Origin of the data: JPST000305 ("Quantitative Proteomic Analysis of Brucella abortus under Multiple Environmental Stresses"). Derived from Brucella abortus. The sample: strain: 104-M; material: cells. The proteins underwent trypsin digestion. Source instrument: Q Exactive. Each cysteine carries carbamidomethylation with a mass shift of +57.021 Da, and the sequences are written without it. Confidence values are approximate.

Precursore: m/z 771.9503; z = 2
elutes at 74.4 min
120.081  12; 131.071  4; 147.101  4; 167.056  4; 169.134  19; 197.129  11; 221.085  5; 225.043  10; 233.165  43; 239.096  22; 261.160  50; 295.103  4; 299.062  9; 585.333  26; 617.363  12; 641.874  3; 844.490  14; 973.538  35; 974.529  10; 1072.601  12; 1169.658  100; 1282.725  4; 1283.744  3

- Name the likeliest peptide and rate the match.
  - LFLPVENIELLSR	secure

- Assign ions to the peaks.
  120.08 → Imm-F
169.13 → int(PV-28)
197.13 → int(PV)
233.17 → a2
261.16 → b2
585.33 → y10^2+
617.36 → y5
641.87 → y11^2+
844.49 → y7
973.54 → y8
1072.60 → y9
1169.66 → y10

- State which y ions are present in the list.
  y5, y7, y8, y9, y10 and y11.